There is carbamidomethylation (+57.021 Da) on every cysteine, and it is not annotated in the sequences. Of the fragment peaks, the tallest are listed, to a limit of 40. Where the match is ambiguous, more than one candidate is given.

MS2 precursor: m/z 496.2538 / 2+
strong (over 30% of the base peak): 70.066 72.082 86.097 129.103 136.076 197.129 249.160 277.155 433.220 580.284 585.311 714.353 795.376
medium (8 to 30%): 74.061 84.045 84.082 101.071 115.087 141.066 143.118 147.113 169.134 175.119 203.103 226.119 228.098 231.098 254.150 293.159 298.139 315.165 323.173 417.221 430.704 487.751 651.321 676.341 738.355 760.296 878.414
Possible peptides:
- (+26.02)-LGGSAYQNR (weak, 60%)
Precursor neutral mass: 990.493 Da
Assigned peaks:
imm. Q-NH3 84.045
imm. L/I 86.097
imm. Q 101.071
imm. Y 136.076
a2 169.134
y1 175.119
b2 197.129
b3 254.150
b4-H2O 323.173
y3 417.221
y4 580.284
y5 651.321
y6 738.355
y7 795.376

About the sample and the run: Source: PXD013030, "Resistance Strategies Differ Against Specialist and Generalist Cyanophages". The sample was digested using trypsin. Note that the data were acquired on Q Exactive with HCD fragmentation.